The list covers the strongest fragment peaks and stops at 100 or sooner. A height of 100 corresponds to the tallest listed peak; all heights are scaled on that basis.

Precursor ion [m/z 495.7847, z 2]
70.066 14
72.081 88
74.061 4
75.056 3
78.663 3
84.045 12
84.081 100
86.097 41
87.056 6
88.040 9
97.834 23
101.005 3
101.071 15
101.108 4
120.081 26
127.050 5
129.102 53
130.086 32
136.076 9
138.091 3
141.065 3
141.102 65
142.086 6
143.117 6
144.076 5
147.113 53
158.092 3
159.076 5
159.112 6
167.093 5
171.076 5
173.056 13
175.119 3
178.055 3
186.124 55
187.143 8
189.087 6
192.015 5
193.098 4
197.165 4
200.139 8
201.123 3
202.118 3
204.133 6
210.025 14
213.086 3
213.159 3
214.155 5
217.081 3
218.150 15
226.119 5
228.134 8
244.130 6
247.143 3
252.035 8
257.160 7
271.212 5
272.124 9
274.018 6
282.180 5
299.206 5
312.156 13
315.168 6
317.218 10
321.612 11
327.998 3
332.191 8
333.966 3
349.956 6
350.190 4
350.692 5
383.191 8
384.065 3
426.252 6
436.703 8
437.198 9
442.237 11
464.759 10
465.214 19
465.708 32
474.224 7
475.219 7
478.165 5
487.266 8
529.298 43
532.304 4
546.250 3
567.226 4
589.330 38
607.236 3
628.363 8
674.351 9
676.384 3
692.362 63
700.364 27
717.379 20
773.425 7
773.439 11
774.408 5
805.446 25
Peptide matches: {"[Carbamidomethyl]-KIYPDVAK": "moderate, 75%", "K[Carbamidomethyl]IYPDVAK": "very weak, 15%"}
Too few site-determining ions to place the modification firmly.
Organism: Flavobacterium johnsoniae
Neutral mass: 989.555 Da
Annotation, assuming the first:
immonium K-NH3: 84.081
immonium V: 72.081
y6: 692.362
b1: 186.124
y1: 147.113
y1-H2O: 129.102
y5: 529.298
immonium L/I: 86.097
y1-NH3: 130.086
y7: 805.446
y2: 218.150
immonium P: 70.066
int(PDV): 312.156
y3: 317.218
immonium Y: 136.076
immonium D: 88.040
b5: 674.351
y2-H2O: 200.139
int(PDVA): 383.191
int(YPDV): 475.219
b6: 773.425
b2-NH3: 282.180
a2: 271.212
b2: 299.206
immonium K: 101.108
y2-NH3: 201.123

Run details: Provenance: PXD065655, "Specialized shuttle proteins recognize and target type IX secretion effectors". Sample: Flavobacterium johnsoniae. Experimental condition: strain: CJ1827 (streptomycin-resistant derivative of ATCC 17061); material: cell lysate; medium: Casitone Yeast Extract (CYE); extract: anti-GFP co-immunoprecipitation after DSSO cross-linking. Enzymatic digestion was performed using trypsin. Mass spectrometer used: Q Exactive Plus. The peak lists were processed by MaxQuant, which moves fragments of known charge to their 1+ m/z.